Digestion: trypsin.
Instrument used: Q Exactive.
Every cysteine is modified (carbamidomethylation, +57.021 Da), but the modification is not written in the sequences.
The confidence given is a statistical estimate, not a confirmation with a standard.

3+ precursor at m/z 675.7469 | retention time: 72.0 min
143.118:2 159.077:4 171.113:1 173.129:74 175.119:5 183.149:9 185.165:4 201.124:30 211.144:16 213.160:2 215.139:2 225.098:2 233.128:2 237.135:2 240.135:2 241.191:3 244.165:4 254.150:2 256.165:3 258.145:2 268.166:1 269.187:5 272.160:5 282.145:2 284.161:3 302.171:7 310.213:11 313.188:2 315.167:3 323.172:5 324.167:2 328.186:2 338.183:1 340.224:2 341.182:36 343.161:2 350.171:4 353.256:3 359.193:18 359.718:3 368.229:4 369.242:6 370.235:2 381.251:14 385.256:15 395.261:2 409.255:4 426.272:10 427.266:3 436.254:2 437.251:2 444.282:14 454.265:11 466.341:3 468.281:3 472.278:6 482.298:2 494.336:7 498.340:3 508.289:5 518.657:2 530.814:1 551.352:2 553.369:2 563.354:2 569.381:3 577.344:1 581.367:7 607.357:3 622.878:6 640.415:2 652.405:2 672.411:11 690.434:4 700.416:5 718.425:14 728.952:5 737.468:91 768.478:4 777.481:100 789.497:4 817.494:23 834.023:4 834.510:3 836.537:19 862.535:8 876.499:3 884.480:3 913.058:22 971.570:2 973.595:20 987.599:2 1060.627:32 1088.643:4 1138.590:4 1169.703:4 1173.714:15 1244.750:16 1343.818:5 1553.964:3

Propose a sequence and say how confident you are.
  SLTGIPLVALSHVPAAIPLR - very strong, 99%

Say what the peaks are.
143.118 internal GI-CO, 159.077 internal TG, 171.113 internal GI, 173.129 a2, 175.119 y1, 183.149 internal IP-CO, 185.165 internal LV-CO, 201.124 b2, 211.144 internal IP, 213.160 internal LV, 215.139 internal LT, 225.098 internal SH, 237.135 internal HV, 240.135 internal PAA, 254.150 internal LTG-H2O, 256.165 internal AAI, 268.166 internal GIP, 272.160 internal LTG, 284.161 b3-H2O, 302.171 b3, 310.213 internal PLV, 324.167 internal SHV, 338.183 internal LSH, 341.182 b4-H2O, 359.193 b4, 368.229 y3-NH3, 369.242 y7(2+), 381.251 internal GIPL, 385.256 y3, 395.261 internal AIPL, 437.251 internal LSHV, 444.282 a5, 454.265 b5-H2O, 472.278 b5, 494.336 internal PLVAL, 498.340 y4, 530.814 y10(2+), 563.354 internal PAAIPL, 569.381 y5, 581.367 internal PLVALS, 622.878 y12(2+), 640.415 y6, 672.411 y13(2+), 737.468 y7, 768.478 y15-H2O(2+), 777.481 y15(2+), 834.023 y16(2+), 834.510 b9-H2O, 836.537 y8, 862.535 y17(2+), 913.058 y18(2+), 973.595 y9, 1060.627 y10, 1173.714 y11, 1244.750 y12, 1343.818 y13, 1553.964 y15

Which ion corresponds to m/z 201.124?
At m/z 201.124: b2, corresponding to the first 2 residues (SL), charge 1+.

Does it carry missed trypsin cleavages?
None.